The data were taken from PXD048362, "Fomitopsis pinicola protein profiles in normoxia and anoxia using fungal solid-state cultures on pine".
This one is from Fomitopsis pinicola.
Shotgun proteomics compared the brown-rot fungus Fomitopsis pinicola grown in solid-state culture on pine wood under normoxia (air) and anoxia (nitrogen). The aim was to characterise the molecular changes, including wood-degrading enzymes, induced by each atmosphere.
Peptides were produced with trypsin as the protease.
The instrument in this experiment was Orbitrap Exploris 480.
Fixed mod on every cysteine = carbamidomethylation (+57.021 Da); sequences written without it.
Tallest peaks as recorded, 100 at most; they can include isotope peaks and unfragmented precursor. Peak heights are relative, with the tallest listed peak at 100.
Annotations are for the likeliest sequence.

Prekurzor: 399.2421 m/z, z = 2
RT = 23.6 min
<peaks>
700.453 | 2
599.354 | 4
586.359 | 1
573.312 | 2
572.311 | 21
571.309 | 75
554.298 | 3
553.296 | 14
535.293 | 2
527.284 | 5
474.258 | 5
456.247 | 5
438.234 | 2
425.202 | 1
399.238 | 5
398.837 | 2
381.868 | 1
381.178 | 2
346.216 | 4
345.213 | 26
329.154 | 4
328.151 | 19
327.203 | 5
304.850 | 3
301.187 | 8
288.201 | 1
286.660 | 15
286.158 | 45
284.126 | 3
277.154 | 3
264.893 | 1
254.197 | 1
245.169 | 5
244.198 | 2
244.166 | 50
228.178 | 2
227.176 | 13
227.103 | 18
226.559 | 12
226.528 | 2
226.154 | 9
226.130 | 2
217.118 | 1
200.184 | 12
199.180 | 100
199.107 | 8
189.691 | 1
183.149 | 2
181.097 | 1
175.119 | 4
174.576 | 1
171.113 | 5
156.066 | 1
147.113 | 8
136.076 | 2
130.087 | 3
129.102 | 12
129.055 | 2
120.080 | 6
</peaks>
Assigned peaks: y1 (147.113) | y2 (244.166) | y3 (345.213) | y4 (474.258) | y5 (571.309) | y5(2+) (286.158) | b2 (227.176) | y1-H2O (129.102) | y1-NH3 (130.087) | y2-H2O (226.154) | y3-H2O (327.203) | y4-H2O (456.247) | y5-H2O (553.296) | y5-H2O(2+) (277.154) | a2 (199.180) | int TP-CO (171.113) | int TP-H2O (181.097) | int TP (199.107) | int PE (227.103) | int PET (328.151) | int PETP (425.202) | a2 isotope (200.184) | b2 isotope (228.178) | y2 isotope (245.169) | y5(2+) isotope (286.660) | int PET isotope (329.154) | y3 isotope (346.216) | y5-H2O isotope (554.298) | y5 isotope (572.311) | y5 2nd isotope (573.312)
Candidates:
  LIPETPK	almost certain
PTMs: none
Elemental formula: C37H64N8O11
Theoretical neutral mass: 796.4695 Da
Precursor mass error: +0.2 ppm
Cleavages seen: 5 of 6